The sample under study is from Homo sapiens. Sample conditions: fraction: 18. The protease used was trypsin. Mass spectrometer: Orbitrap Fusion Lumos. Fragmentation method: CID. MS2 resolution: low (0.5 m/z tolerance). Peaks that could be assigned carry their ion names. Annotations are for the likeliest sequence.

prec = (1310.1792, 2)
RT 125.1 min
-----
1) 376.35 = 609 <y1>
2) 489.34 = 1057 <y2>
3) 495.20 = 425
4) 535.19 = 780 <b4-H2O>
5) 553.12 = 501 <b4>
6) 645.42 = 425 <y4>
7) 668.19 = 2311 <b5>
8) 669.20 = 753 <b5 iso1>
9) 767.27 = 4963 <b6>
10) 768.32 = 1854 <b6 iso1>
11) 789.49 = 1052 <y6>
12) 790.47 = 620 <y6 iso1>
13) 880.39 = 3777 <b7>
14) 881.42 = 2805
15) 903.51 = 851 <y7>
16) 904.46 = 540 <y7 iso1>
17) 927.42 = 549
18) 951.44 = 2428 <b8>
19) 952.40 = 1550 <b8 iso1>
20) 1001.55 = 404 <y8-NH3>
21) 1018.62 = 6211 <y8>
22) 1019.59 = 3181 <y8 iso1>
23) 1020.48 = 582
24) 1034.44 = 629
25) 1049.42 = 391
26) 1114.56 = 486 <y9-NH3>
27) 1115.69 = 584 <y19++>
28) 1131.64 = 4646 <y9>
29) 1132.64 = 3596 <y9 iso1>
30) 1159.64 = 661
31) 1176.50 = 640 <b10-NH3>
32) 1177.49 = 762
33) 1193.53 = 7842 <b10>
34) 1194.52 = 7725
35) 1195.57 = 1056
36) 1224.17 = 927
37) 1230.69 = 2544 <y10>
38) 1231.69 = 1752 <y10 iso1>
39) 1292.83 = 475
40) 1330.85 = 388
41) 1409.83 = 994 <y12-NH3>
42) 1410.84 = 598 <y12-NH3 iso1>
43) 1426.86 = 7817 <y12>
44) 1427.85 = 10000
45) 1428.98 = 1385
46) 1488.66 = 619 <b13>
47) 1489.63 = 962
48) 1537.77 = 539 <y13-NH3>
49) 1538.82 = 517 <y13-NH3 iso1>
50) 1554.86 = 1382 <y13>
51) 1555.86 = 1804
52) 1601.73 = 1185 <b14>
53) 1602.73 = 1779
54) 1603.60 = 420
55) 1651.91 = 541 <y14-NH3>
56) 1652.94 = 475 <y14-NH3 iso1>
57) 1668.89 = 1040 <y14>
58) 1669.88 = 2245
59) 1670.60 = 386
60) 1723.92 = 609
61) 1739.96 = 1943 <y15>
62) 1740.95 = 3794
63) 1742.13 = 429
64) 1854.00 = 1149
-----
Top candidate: (+42.01)-MESYDVIANQPVVIDNGSGVIK(+229.16), confident
Molecular formula: C112[13C]4H188N27[15N]O38S; Calculated mass: 2618.3465 Da; Cleavages seen: 16 of 21; Taxon: Homo sapiens; Residues the ladder does not order: M1-S3, P11-V12, G17-S18, G19-V20